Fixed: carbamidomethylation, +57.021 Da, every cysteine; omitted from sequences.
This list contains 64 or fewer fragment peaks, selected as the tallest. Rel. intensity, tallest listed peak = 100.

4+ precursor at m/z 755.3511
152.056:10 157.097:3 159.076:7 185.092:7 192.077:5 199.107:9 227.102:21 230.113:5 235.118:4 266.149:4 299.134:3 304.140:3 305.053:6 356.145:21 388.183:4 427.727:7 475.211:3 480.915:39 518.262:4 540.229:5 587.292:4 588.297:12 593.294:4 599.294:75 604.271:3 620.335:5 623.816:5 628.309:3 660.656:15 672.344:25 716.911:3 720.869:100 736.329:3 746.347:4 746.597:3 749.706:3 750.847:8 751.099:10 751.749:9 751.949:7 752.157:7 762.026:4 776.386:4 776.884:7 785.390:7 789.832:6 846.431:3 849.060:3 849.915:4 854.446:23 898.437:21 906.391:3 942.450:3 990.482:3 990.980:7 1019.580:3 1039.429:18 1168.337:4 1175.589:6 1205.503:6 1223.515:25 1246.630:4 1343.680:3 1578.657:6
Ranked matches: {"TGASASFNSTDPSPEEPPAPSHPHTSSLGR": "99%"}
PTMs: none; Chemical formula: C127H192N38O48; Bond coverage: 16 of 29; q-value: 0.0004; Residues the ladder does not order: T1-G2, S4-A5, F7-N8, S9-D11, P20-H22, P23-H24, T25-R30
Assigned peaks:
152.056 10 ?
157.097 3 int PS-CO
159.076 7 b(2)
185.092 7 int PS
192.077 5 ?
199.107 9 int PE-CO
227.102 21 int PE
230.113 5 b(3)
235.118 4 int HP
266.149 4 int PPA
299.134 3 b(4)-H2O
304.140 3 ?
305.053 6 ?
356.145 21 int PEE
388.183 4 b(5)
427.727 7 y(8)²⁺
475.211 3 b(6)
480.915 39 y(14)³⁺
518.262 4 ?
540.229 5 int PSPEE
587.292 4 int PPAPSH
588.297 12 y(11)²⁺
593.294 4 ?
599.294 75 y(17)³⁺
604.271 3 b(7)-H2O
620.335 5 y(6)
623.816 5 y(12)²⁺
628.309 3 y(18)³⁺
660.656 15 y(19)³⁺
672.344 25 y(13)²⁺
716.911 3 ?
720.869 100 y(14)²⁺
736.329 3 b(8)
746.347 4 ?
746.597 3 ?
749.706 3 ?
750.847 8 parent-H2O⁴⁺
751.099 10 parent-NH3⁴⁺
751.749 9 ?
751.949 7 ?
752.157 7 ?
762.026 4 ?
776.386 4 y(15)-H2O²⁺
776.884 7 y(15)-NH3²⁺
785.390 7 y(15)²⁺
789.832 6 ?
846.431 3 ?
849.060 3 ?
849.915 4 y(16)²⁺
854.446 23 y(8)
898.437 21 y(17)²⁺
906.391 3 b(10)-H2O
942.450 3 ?
990.482 3 y(19)²⁺
990.980 7 y(19)²⁺+i
1019.580 3 ?
1039.429 18 b(11)
1168.337 4 ?
1175.589 6 y(11)
1205.503 6 b(13)-H2O
1223.515 25 b(13)
1246.630 4 y(12)
1343.680 3 y(13)
1578.657 6 b(16)

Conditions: Cleavage enzyme: trypsin. Fragmentation method: HCD.